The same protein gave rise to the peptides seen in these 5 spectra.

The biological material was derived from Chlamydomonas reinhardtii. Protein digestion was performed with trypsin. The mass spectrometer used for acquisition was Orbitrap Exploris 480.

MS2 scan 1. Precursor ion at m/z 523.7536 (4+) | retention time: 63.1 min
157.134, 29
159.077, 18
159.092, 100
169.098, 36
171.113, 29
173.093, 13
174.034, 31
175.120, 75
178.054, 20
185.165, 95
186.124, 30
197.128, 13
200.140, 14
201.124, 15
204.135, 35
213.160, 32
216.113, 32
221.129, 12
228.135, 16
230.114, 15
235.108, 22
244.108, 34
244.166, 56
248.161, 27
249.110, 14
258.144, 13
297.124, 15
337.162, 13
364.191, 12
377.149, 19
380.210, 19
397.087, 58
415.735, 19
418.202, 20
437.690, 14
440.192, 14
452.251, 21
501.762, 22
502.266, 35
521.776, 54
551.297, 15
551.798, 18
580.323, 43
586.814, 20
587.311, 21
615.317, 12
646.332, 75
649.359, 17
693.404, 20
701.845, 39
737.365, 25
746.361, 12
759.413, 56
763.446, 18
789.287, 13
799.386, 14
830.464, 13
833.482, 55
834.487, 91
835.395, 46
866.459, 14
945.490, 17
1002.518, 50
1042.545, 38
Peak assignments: 452.251 -> y4, 646.332 -> y6, 216.113 -> y6+++, 759.413 -> y7, 380.210 -> y7++, 945.490 -> y8, 1002.518 -> y9, 501.762 -> y9++, 551.297 -> y10++, 586.814 -> y11++, 159.077 -> b2, 230.114 -> b3, 377.149 -> b4, 364.191 -> y3-NH3, 789.287 -> b9-H2O, 228.135 -> internal AVG, 159.092 -> immonium W, 551.798 -> y10++ M+1, 587.311 -> y11++ M+1
Possible peptides:
* TGAM(+15.99)NSGDGIAVGWLGHASFK, 99%

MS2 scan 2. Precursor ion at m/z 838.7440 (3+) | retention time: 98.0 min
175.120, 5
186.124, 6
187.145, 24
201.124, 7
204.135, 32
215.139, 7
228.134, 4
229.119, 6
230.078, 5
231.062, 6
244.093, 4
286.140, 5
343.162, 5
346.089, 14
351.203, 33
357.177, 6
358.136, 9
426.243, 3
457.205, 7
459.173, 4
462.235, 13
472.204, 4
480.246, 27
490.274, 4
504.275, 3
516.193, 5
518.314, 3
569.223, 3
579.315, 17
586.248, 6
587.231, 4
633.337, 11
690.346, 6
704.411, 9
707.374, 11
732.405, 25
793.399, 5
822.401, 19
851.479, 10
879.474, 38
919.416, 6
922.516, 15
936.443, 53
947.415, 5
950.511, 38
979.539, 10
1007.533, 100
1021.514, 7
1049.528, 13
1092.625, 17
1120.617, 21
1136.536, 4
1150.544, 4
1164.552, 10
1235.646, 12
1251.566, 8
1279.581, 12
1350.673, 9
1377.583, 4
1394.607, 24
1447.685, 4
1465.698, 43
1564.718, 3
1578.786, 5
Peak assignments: 204.135 -> y2, 351.203 -> y3, 480.246 -> y4, 579.315 -> y5, 707.374 -> y6, 822.401 -> y7, 936.443 -> y8, 1049.528 -> y9, 1164.552 -> y10, 1279.581 -> y11, 1394.607 -> y12, 1564.718 -> y14, 1150.544 -> y20++, 215.139 -> b2, 518.314 -> b4, 633.337 -> b5, 732.405 -> b6, 879.474 -> b7, 950.511 -> b8, 1007.533 -> b9, 504.275 -> b9++, 1120.617 -> b10, 1235.646 -> b11, 1350.673 -> b12, 1465.698 -> b13, 1578.786 -> b14, 186.124 -> y2-H2O, 462.235 -> y4-H2O, 690.346 -> y6-NH3, 919.416 -> y8-NH3, 1377.583 -> y12-NH3, 1447.685 -> b13-H2O, 187.145 -> a2, 704.411 -> a6, 851.479 -> a7, 922.516 -> a8, 979.539 -> a9, 1092.625 -> a10, 201.124 -> internal ID-CO, 228.134 -> internal IN, 229.119 -> internal ID, 230.078 -> internal ND, 231.062 -> internal DD, 244.093 -> internal DQ, 286.140 -> internal GID, 343.162 -> internal DIN, 346.089 -> internal DDD, 357.177 -> internal QVE, 358.136 -> internal NDQ, 457.205 -> internal NDQV, 459.173 -> internal IDDD, 472.204 -> internal DQVE
Possible peptides:
* TIFRDVFAGIDDDINDQVEFGK, 99%

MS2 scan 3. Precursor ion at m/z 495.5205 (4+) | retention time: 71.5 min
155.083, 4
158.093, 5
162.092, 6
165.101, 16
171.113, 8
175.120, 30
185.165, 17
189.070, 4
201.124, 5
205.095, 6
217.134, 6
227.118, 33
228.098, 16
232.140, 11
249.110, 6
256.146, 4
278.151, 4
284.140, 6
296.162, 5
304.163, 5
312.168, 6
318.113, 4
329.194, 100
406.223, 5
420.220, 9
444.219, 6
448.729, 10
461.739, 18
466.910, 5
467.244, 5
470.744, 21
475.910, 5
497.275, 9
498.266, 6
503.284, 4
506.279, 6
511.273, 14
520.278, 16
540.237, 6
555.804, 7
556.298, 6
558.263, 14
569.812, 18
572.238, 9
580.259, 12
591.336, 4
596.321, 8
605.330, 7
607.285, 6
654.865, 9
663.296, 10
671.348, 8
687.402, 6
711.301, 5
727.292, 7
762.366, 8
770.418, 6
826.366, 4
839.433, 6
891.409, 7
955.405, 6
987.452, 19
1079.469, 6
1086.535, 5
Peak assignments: 175.120 -> y1, 232.140 -> y2, 329.194 -> y3, 165.101 -> y3++, 444.219 -> y4, 558.263 -> y5, 671.348 -> y6, 770.418 -> y7, 171.113 -> b2, 605.330 -> b10++, 654.865 -> b11++, 158.093 -> y1-NH3, 312.168 -> y3-NH3, 596.321 -> b10-H2O++, 556.298 -> internal YRVH, 839.433 -> internal PWYRVH
Possible peptides:
* GLPWYRVHTVVINDPGR, 99%

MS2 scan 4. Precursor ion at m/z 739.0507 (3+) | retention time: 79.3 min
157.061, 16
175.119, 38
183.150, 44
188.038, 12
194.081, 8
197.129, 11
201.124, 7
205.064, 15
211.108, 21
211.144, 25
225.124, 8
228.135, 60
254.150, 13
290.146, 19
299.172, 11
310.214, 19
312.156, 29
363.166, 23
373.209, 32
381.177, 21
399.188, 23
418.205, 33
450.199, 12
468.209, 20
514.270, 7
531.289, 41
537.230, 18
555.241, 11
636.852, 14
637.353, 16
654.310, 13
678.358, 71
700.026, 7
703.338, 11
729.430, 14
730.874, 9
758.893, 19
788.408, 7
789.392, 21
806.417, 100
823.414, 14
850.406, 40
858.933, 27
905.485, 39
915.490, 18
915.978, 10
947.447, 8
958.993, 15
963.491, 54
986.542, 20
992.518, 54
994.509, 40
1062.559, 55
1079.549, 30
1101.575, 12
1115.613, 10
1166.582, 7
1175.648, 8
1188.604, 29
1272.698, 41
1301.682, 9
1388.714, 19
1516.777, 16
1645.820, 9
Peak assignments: 373.209 -> y3, 729.430 -> y6, 986.542 -> y8, 1101.575 -> y9, 1188.604 -> y10, 1301.682 -> y11, 1388.714 -> y12, 1516.777 -> y14, 758.893 -> y14++, 1645.820 -> y15, 823.414 -> y15++, 858.933 -> y16++, 958.993 -> y18++, 994.509 -> y19++, 228.135 -> b2, 299.172 -> b3, 211.108 -> b2-NH3
Possible peptides:
* VQASLAEGASLSDAWSRIPEK, 99%
Likely interfering peptide: GM(+15.99)PIVIFNGELDR/2 at m/z 738.88, with 175.119 -> y1, 205.064 -> b2, 290.146 -> y2, 514.270 -> b5, 703.338 -> y6, 850.406 -> y7, 963.491 -> y8, 1062.559 -> y9, 1175.648 -> y10, 1272.698 -> y11

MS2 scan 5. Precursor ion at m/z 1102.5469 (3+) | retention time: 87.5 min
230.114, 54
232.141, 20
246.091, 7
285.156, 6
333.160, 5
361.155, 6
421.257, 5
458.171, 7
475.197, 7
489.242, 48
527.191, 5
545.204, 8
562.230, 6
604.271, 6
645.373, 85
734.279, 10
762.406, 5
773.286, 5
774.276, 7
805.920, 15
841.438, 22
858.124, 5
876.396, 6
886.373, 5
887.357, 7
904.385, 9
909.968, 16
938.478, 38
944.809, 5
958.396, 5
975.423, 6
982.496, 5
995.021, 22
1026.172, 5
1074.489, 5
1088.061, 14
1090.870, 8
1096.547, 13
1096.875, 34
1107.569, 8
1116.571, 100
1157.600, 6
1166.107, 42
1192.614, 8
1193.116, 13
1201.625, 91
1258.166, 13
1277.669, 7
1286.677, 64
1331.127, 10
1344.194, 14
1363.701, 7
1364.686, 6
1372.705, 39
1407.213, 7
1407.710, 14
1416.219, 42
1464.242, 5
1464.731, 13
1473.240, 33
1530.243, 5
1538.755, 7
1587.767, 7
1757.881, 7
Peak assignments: 421.257 -> y3, 762.406 -> y12++, 805.920 -> y13++, 841.438 -> y14++, 909.968 -> y15++, 938.478 -> y16++, 995.021 -> y17++, 1088.061 -> y18++, 1116.571 -> y19++, 1166.107 -> y20++, 1201.625 -> y21++, 1258.166 -> y22++, 1286.677 -> y23++, 1344.194 -> y24++, 1372.705 -> y25++, 1416.219 -> y26++, 1473.240 -> y27++, 1538.755 -> y28++, 1026.172 -> y28+++, 230.114 -> b3, 361.155 -> b4, 475.197 -> b5, 562.230 -> b6, 734.279 -> b8, 904.385 -> b10, 975.423 -> b11, 1074.489 -> b12, 645.373 -> y5-H2O, 1107.569 -> y19-H2O++, 1157.600 -> y20-NH3++, 1192.614 -> y21-H2O++, 1193.116 -> y21-NH3++, 1277.669 -> y23-H2O++, 1363.701 -> y25-H2O++, 1407.213 -> y26-H2O++, 1407.710 -> y26-NH3++, 1464.242 -> y27-H2O++, 1464.731 -> y27-NH3++, 1530.243 -> y28-NH3++, 458.171 -> b5-NH3, 545.204 -> b6-NH3, 773.286 -> b9-H2O, 774.276 -> b9-NH3, 886.373 -> b10-H2O, 887.357 -> b10-NH3, 958.396 -> b11-NH3, 333.160 -> a4, 876.396 -> a10, 1096.547 -> prec-H2O+++, 1096.875 -> prec-NH3+++, 246.091 -> internal MN
Possible peptides:
* TGAMNSGDGIAVGWLGHASFKDQEGRELFVR, 99%

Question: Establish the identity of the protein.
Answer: Photosystem II CP47 reaction center protein (psbB, P37255).

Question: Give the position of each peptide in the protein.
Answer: GLPWYRVHTVVINDPGR (2-18), VQASLAEGASLSDAWSRIPEK (288-308), TGAMNSGDGIAVGWLGHASFK (327-347), TGAMNSGDGIAVGWLGHASFKDQEGRELFVR (327-357), TIFRDVFAGIDDDINDQVEFGK (473-494).

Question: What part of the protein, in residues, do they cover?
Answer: 91/508 residues (18%).